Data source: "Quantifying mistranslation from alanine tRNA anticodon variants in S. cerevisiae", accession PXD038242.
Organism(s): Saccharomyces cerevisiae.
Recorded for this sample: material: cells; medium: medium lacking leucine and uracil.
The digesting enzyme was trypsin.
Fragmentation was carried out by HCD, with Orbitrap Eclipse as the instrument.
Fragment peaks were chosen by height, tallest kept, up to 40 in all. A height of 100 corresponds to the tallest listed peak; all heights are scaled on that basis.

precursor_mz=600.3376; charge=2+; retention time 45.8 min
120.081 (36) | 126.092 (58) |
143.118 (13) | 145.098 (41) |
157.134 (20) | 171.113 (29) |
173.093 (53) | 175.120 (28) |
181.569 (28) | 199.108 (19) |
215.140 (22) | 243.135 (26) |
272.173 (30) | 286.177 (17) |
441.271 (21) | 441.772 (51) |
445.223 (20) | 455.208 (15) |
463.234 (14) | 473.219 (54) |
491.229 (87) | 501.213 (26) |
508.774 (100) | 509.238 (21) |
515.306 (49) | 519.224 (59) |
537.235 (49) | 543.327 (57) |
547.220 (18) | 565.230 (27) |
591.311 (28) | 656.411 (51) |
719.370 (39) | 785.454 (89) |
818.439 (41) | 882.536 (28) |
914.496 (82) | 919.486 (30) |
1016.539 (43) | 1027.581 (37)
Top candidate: TALEELTK[Acetyl]PR
Est. probability: 99%
Mods: acetylation on K8 | Elemental formula: C52H90N14O18 | Precursor error: +4.1 ppm | Intensity explained: 36% | Bonds covered: 7 of 9 | Protein: FKBP12-associated protein 1 (FAP1, P53971) | Species: Saccharomyces cerevisiae | Order not shown by the fragments: T1-A2, T7-K8
Peak labels:
* 175.120 = y1
* 272.173 = y2
* 543.327 = y4
* 656.411 = y5
* 785.454 = y6
* 914.496 = y7
* 1027.581 = y8
* 173.093 = b2
* 286.177 = b3
* 145.098 = a2
* 126.092 = immonium K(ac)-NH3
* 143.118 = immonium K(ac)